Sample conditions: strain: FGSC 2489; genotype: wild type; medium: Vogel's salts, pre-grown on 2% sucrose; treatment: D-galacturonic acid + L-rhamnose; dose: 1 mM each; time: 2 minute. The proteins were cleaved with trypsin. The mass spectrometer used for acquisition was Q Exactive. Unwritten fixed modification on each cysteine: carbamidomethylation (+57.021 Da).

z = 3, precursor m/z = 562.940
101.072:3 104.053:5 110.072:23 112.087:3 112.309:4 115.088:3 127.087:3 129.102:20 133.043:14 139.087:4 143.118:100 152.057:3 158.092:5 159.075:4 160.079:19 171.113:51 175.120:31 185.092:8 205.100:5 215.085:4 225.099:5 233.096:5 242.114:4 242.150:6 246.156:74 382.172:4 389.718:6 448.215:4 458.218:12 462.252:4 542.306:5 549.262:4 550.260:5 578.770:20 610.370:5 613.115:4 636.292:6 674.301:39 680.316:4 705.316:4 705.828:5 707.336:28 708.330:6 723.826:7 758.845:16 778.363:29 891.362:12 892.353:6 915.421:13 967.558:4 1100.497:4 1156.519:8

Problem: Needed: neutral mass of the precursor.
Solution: Neutral mass: 1685.798 Da; formula: (m/z − 1.00728) × 3.

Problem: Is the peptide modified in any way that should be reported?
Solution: None.

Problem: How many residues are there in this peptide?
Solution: Its length is 18 residues.

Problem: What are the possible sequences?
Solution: AVASTTGPSHAASTSDAR [near certain, 99%]

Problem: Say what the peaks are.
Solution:
110.07 → imm(H)
112.09 → imm(R-NH3)
143.12 → a2
158.09 → y1-NH3
159.08 → int AS
171.11 → b2
175.12 → y1
185.09 → int PS
225.10 → int SH
242.11 → int GPS
242.15 → b3
246.16 → y2
448.22 → y4
458.22 → y9++
549.26 → y5
550.26 → y11++
578.77 → y12++
636.29 → y6
707.34 → y7
758.85 → y16++
778.36 → y8
915.42 → y9